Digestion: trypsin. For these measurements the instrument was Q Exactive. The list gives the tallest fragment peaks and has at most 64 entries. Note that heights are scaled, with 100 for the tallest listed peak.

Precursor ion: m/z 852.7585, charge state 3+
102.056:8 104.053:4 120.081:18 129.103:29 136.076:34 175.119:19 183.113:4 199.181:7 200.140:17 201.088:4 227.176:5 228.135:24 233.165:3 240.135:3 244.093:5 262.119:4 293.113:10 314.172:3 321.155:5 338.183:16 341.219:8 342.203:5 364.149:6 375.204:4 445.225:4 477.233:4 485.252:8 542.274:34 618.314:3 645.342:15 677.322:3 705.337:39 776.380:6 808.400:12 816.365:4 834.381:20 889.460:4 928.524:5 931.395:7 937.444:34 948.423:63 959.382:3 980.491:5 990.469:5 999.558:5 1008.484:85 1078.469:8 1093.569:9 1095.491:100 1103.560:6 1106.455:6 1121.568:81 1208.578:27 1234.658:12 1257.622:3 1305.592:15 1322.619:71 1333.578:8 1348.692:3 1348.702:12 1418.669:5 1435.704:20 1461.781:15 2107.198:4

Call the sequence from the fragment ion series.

The precursor ion at m/z 852.7585 carries charge 3+, so its neutral mass is 2555.254 Da.

y series, read from the C-terminus, beginning at water plus a proton (19.018):
y1 175.119: +156.101 = R
y2 338.183: +163.064 = Y
y3 485.252: +147.069 = F
y4 542.274: +57.022 = G
y5 705.337: +163.063 = Y
y6 834.381: +129.044 = E
y7 948.423: +114.042 = N
y8 1095.491: +147.068 = F
y9 1208.578: +113.087 = L/I
y10 1322.619: +114.041 = N
y11 1435.704: +113.085 = L/I
Whole peptide (MH+) minus the last y ion: 1120.56 = a gap of unknown composition

b ions read from the N-terminal end; the starting point is a proton (1.007):
b(n) 445.225: +444.218 = a gap of unknown composition
b(n) 645.342: +200.117 = a gap that may be L/I + S, or T + V (this step gives no order)
b(n) 808.400: +163.058 = Y
b(n) 937.444: +129.044 = E
b(n) 1008.484: +71.040 = A
b(n) 1121.568: +113.084 = L/I
b(n) 1234.658: +113.090 = L/I
b(n) 1348.692: +114.034 = N
b(n) 1461.781: +113.089 = L/I

So far the sequence reads {444.218}{200.117}YEALLNLFNEYGFYR, with masses in place of the unread parts. L stands for leucine or isoleucine, which have the same mass.

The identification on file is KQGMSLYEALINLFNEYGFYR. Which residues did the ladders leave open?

444.218 = KQGM (calculated 444.215)
200.117 = SL (calculated 200.116)
Total: 2555.252 Da calculated, 2555.254 Da from the precursor.

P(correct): 99%
Labelled peaks:
y8	1095.491
b9	1008.484
b10	1121.568
y10	1322.619
y7	948.423
y5	705.337
Y immonium	136.076
y4	542.274
b8	937.444
y9	1208.578
internal IN	228.135
y11	1435.704
y6	834.381
y1	175.119
F immonium	120.081
internal IN-CO	200.140
y2	338.183
b13	1461.781
y10-NH3	1305.592
b6	645.342
b7	808.400
b11	1234.658
internal YE	293.113
a10	1093.569
y3	485.252
internal LIN	341.219
E immonium	102.056
y8-NH3	1078.469
internal LI-CO	199.181
y7-NH3	931.395
internal YEA	364.149
b10-H2O	1103.560
y11-NH3	1418.669
b9-H2O	990.469
internal LI	227.176
y2-NH3	321.155
a9	980.491
internal NE	244.093
M immonium	104.053
internal EA	201.088
internal FN	262.119
internal NLF	375.204
b4	445.225
y6-H2O	816.365
internal LYEA	477.233
b12	1348.692
b6-H2O 2+	314.172
b2-NH3	240.135